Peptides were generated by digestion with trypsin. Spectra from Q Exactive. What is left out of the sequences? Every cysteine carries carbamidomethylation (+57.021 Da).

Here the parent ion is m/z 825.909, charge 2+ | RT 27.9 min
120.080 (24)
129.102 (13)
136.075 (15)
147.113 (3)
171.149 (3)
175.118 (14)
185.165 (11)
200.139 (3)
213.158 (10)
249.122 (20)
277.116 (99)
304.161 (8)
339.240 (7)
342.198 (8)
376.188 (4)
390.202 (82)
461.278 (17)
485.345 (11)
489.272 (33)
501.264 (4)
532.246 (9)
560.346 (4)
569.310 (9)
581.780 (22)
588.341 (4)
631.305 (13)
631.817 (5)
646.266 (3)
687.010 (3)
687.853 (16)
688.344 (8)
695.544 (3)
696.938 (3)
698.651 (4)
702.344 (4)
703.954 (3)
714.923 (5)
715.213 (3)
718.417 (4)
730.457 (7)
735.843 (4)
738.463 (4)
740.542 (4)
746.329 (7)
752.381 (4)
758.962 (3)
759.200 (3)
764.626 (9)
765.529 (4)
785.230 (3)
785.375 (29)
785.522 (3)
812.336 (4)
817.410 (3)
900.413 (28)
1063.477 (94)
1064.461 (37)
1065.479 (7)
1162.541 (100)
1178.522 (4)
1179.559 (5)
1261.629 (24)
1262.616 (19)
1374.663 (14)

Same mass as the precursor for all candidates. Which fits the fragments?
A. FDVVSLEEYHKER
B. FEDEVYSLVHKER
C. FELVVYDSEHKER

It is C, FELVVYDSEHKER.

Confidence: 0.99
Peak annotations:
  175.118 y1
  304.161 y2
  569.310 y4
  785.375 y6
  900.413 y7
  1063.477 y8
  532.246 y8^2
  1162.541 y9
  581.780 y9^2
  1261.629 y10
  631.305 y10^2
  687.853 y11^2
  752.381 y12^2
  277.116 b2
  390.202 b3
  489.272 b4
  588.341 b5
  249.122 a2
  461.278 a4
  560.346 a5
  817.410 precursor-NH3^2
  185.165 LV-CO internal
  213.158 LV internal
  120.080 immonium F
  136.075 immonium Y